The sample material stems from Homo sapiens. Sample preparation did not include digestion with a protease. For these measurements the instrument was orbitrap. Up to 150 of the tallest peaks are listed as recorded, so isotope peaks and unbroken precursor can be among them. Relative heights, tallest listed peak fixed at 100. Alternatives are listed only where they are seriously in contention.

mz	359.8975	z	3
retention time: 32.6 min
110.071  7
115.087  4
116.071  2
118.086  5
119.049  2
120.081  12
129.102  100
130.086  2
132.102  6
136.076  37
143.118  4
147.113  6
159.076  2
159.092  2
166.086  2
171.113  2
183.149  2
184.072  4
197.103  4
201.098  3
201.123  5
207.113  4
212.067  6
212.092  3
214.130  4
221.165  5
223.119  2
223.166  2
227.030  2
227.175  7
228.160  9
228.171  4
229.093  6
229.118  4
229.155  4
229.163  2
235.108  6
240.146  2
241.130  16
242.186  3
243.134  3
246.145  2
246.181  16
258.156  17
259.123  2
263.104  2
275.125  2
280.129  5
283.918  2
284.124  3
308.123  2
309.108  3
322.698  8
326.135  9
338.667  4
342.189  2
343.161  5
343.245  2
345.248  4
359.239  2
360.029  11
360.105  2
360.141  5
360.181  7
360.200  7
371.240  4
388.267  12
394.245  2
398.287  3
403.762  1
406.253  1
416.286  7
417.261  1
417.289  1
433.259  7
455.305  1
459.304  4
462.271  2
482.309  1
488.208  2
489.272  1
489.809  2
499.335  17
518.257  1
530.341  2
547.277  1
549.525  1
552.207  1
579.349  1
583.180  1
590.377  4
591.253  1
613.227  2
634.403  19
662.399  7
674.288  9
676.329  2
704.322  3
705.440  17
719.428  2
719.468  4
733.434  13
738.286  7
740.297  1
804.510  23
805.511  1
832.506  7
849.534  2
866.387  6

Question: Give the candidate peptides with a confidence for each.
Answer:
#1 TRLKYAVKV [99%]

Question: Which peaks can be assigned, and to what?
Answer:
| m/z | ion |
|---|---|
| 118.086 | y1 |
| 136.076 | imm(Y) |
| 228.171 | y2-H2O |
| 229.155 | y2-NH3 |
| 240.146 | b2-H2O |
| 241.130 | b2-NH3 |
| 246.181 | y2 |
| 258.156 | b2 |
| 322.698 | b5-H2O^2 |
| 343.245 | a3 |
| 345.248 | y3 |
| 371.240 | b3 |
| 398.287 | internal RLK |
| 416.286 | y4 |
| 417.289 | y4 isotope |
| 462.271 | internal KYAV |
| 482.309 | b4-NH3 |
| 499.335 | b4 |
| 579.349 | y5 |
| 634.403 | a5 |
| 662.399 | b5 |
| 705.440 | a6 |
| 733.434 | b6 |
| 804.510 | a7 |
| 805.511 | a7 isotope |
| 832.506 | b7 |